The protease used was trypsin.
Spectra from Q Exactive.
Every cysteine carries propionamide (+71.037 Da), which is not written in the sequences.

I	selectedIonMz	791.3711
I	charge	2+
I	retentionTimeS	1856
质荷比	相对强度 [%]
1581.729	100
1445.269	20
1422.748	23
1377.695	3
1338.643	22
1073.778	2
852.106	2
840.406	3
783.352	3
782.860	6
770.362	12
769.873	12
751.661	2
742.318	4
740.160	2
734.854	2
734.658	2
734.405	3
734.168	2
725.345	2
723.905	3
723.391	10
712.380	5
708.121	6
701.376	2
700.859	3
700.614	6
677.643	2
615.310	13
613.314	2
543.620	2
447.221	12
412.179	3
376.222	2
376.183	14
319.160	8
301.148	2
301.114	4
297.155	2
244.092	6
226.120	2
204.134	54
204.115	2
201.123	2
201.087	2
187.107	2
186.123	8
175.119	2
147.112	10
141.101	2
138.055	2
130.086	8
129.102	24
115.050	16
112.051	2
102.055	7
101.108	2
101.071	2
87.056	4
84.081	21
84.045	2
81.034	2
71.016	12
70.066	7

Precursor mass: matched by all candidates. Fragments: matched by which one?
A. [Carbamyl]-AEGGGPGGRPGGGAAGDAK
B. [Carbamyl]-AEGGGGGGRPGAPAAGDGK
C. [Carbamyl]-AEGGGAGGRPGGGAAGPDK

B. Matches (b and y ions) = 5 for A, 12 for B and 6 for C.

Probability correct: 90%
Fragment matches:
mz,ion
147.11,y1
204.13,y2
319.16,y3
376.18,y4
447.22,y5
615.31,y7
840.41,y10
1338.64,y17
115.05,b1
244.09,b2
301.11,b3
742.32,b9
129.10,y1-H2O
130.09,y1-NH3
186.12,y2-H2O
187.11,y2-NH3
301.15,y3-H2O
725.35,y9-H2O
87.06,a1
782.86,prec-NH3 2+
1581.73,prec
226.12,internal PGA
297.16,internal GAPA
412.18,internal PAAGD
70.07,imm. P
84.05,imm. E-H2O
84.08,imm. K-NH3
101.11,imm. K
102.06,imm. E